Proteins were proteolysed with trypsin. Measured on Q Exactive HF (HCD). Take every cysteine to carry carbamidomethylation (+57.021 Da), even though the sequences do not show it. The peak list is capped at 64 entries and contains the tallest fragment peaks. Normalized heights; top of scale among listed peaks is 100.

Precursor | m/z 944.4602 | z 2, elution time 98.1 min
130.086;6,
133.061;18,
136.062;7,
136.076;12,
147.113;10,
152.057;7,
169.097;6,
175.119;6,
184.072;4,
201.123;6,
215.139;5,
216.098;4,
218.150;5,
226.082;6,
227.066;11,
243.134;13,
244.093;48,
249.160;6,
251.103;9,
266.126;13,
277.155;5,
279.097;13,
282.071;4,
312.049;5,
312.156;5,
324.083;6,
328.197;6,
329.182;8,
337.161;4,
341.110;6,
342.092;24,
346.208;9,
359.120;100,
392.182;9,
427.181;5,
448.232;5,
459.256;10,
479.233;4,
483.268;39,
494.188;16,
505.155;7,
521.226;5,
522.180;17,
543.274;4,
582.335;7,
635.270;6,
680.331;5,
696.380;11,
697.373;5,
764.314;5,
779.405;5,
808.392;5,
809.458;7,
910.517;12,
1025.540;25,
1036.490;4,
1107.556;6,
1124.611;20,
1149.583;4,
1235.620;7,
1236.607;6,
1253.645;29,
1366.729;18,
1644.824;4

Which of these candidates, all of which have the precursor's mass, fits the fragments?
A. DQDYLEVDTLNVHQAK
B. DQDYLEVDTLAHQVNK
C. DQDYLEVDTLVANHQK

The peptide is DQDYLEVDTLNVHQAK (A). The counts of b and y ions that match are 18 for A, 14 for B and 14 for C.

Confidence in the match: 99%
What each peak is:
m/z 359.120: b3
m/z 244.093: b2
m/z 483.268: y4
m/z 1253.645: y11
m/z 1025.540: y9
m/z 342.092: b3-NH3
m/z 1124.611: y10
m/z 1366.729: y12
m/z 522.180: b4
m/z 494.188: a4
m/z 279.097: int(DY)
m/z 243.134: int(LE)
m/z 266.126: int(HQ)
m/z 910.517: y8
m/z 136.076: immonium Y
m/z 696.380: y6
m/z 227.066: b2-NH3
m/z 147.113: y1
m/z 346.208: y3
m/z 251.103: int(DY-CO)
m/z 392.182: int(DYL)
m/z 329.182: y3-NH3
m/z 505.155: b4-NH3
m/z 809.458: y7
m/z 582.335: y5
m/z 249.160: int(YL-CO)
m/z 1236.607: y11-NH3
m/z 130.086: y1-NH3
m/z 226.082: b2-H2O
m/z 201.123: y2-NH3
m/z 341.110: b3-H2O
m/z 328.197: y3-H2O
m/z 635.270: b5
m/z 218.150: y2
m/z 764.314: b6
m/z 215.139: int(TL)
m/z 277.155: int(YL)
m/z 521.226: int(DYLE)
m/z 337.161: int(HQA)
m/z 1644.824: y14
m/z 479.233: int(NVHQ)
m/z 216.098: a2